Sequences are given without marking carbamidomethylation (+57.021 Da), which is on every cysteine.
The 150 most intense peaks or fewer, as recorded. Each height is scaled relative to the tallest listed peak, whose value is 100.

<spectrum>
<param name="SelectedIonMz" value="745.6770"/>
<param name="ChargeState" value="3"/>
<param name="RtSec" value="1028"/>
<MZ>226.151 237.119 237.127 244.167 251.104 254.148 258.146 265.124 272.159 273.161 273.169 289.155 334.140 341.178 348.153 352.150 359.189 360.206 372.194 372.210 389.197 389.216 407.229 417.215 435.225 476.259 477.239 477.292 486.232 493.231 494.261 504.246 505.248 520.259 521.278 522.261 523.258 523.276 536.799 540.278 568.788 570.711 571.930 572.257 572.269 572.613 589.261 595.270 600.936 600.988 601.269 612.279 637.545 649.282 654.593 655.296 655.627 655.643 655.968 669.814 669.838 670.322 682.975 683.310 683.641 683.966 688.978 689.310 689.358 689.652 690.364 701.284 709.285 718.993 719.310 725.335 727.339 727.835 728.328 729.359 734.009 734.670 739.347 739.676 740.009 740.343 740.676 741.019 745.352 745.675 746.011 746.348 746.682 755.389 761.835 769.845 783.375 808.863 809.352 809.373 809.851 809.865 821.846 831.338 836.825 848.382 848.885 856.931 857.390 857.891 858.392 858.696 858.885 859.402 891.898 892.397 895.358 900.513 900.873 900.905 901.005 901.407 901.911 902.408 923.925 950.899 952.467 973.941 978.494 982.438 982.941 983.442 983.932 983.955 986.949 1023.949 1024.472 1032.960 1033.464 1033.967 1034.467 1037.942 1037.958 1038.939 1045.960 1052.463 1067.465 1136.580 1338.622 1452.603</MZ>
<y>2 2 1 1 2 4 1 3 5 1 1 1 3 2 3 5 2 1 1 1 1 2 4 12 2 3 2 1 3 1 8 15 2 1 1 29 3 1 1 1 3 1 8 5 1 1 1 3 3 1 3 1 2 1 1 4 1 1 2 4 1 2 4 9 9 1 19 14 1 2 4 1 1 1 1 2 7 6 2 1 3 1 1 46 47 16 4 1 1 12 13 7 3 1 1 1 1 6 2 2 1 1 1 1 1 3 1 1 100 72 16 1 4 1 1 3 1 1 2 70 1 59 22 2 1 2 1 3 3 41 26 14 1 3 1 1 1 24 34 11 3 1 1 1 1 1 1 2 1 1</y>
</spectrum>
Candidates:
  GLTYSPYN(+0.98)SDGTCKDLESVK (0.98)
Theoretical neutral mass: 2234.0049 Da | Precursor error: +1.9 ppm | Matched intensity: 84% | Cleavages seen: 11 of 19 | Precursor neutral mass: 2234.009 Da | Order not shown by the fragments: G1-L2, S9-D10, C13-K14, D15-K20
Labelled peaks: 857.390 y_15 2+, 857.891 y_15 2+ 13C, 900.905 y_16 2+, 901.407 y_16 2+ 13C, 740.009 precursor-H2O 3+ 13C, 739.676 precursor-H2O 3+, 982.438 y_17 2+, 1033.464 y_18 2+ 13C, 522.261 b_5, 982.941 y_17 2+ 13C, 1032.960 y_18 2+, 901.911 y_16 2+ 13C2, 688.978 y_18 3+, 740.343 precursor-H2O 3+ 13C2, 858.392 y_15 2+ 13C2, 504.246 b_5-H2O, 983.442 y_17 2+ 13C2, 689.310 y_18 3+ 13C, 746.011 precursor 3+ 13C, 745.675 precursor 3+, 417.215 b_4-H2O, 1033.967 y_18 2+ 13C2, 494.261 a_5, 746.348 precursor 3+ 13C2, 727.339 y_13 2+, 727.835 y_13 2+ 13C, 808.863 y_14 2+, 272.159 b_3, 352.150 internal TYS, 407.229 a_4, 690.364 y_6, 254.148 b_3-H2O, 669.814 y_12 2+, 655.296 y_17 3+, 740.676 precursor-H2O 3+ 13C3, 892.397 y_16-NH3 2+, 746.682 precursor 3+ 13C3, 1034.467 y_18 2+ 13C3, 848.382 y_15-H2O 2+, 978.494 y_8, 568.788 y_10 2+, 334.140 internal TYS-H2O, 251.104 internal YS, 902.408 y_16 2+ 13C3, 505.248 b_5-H2O 13C, 670.322 y_12 2+ 13C, 1136.580 y_10, 435.225 b_4, 1023.949 y_18-H2O 2+, 655.627 y_17 3+ 13C, 891.898 y_16-H2O 2+, 848.885 y_15-H2O 2+ 13C, 273.161 b_3 13C, 244.167 a_3, 540.278 y_9 2+, 1338.622 y_12, 821.846 b_15-H2O 2+

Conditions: Species in the dataset: Pichia kudriavzevii and Pichia kluyveri. Experimental condition: material: cells from culture; treatment: mono-culture. Proteins were subjected to digestion with trypsin. Instrument = timsTOF Pro.